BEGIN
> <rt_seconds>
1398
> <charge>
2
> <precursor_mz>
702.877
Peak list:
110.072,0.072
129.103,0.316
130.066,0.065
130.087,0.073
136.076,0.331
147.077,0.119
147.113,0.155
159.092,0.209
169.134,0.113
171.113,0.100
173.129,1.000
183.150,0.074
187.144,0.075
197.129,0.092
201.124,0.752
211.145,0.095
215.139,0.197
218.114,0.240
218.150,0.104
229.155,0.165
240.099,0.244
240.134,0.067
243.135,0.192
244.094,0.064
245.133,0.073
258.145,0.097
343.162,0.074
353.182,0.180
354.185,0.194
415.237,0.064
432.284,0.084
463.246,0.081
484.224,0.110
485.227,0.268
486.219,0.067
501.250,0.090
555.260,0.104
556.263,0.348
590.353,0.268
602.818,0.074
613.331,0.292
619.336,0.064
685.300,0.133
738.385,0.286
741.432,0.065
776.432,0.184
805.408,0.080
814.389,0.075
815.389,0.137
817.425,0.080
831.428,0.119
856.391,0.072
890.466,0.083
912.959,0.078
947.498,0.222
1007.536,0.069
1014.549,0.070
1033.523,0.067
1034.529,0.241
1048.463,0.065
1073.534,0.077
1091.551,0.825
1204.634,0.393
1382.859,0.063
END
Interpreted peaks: {"147.11": "y1", "218.15": "y2", "432.28": "y4", "590.35": "y6", "776.43": "y7", "947.50": "y9", "1034.53": "y10", "1091.55": "y11", "1204.63": "y12", "602.82": "y12(2+)", "201.12": "b2", "129.10": "y1-H2O", "130.09": "y1-NH3", "1073.53": "y11-H2O", "173.13": "a2", "171.11": "IG internal", "187.14": "TI-CO internal", "197.13": "TI-H2O internal", "215.14": "TI internal", "240.13": "IGS-H2O internal", "258.15": "IGS internal", "159.09": "W immonium"}
Rank 1: TVIGSGNWGTTIAK (99%)
PTMs: none | Formula: C62H101N17O20 | Share of listed intensity explained: 51% | Cleavages seen: 9 of 13 | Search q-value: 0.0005 | Neutral mass: 1403.739 Da | Stretches of unproven order: T1-V2, G6-N7, G9-T10, T11-I12

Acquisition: The origin of the sample is Saccharomyces cerevisiae. Sample details: material: affinity-purified protein complexes from cell lysate; medium: YPD rich medium; time: grown to OD600 1.0; extract: anti-FLAG or IgG bead affinity purification, on-bead trypsin digest. The sample was digested using trypsin. Note that the data were acquired on Q Exactive HF with HCD fragmentation.